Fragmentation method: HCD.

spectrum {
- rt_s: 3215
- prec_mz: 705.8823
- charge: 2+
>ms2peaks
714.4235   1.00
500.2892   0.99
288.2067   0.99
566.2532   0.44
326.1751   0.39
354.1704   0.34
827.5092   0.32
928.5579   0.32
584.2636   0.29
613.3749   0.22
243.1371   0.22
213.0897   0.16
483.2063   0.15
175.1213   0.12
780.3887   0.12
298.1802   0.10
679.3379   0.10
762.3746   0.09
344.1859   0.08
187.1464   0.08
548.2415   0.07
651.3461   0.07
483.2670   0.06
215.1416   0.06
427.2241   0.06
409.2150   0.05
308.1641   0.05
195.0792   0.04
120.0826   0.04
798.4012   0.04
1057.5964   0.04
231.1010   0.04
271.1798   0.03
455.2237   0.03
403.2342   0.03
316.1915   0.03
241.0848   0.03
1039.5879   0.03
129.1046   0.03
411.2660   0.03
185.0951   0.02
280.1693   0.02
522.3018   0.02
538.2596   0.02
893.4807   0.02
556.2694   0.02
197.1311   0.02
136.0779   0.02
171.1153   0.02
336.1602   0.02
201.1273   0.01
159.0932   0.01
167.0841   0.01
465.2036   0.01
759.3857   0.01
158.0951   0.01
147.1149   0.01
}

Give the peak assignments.
175.1213 (y1 +R), 288.2067 (y2 +L), 403.2342 (y3 +D), 500.2892 (y4 +P), 613.3749 (y5 +I), 714.4235 (y6 +T), 827.5092 (y7 +I), 928.5579 (y8 +T), 1057.5964 (y9 +E), 241.0848 (b2 +[Gln->pyro-Glu]-QE), 354.1704 (b3 +L), 584.2636 (b5 +ET), 798.4012 (b7 +IT), 158.0951 (y1-NH3), 271.1798 (y2-NH3), 483.2670 (y4-NH3), 1039.5879 (y9-H2O), 336.1602 (b3-H2O), 465.2036 (b4-H2O), 566.2532 (b5-H2O), 679.3379 (b6-H2O), 780.3887 (b7-H2O), 893.4807 (b8-H2O), 213.0897 (a2), 326.1751 (a3), 556.2694 (a5), 187.1464 (int. TI-CO), 197.1311 (int. TI-H2O), 215.1416 (int. TI), 231.1010 (int. ET), 243.1371 (int. EL), 298.1802 (int. TIT-H2O), 316.1915 (int. TIT), 344.1859 (int. LET), 427.2241 (int. TIPD)

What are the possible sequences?
[Gln->pyro-Glu]-QELETITIPDLR (prob. 99%)

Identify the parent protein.
Phospholipid transfer protein (PLTP, P55058), residues 44 to 55.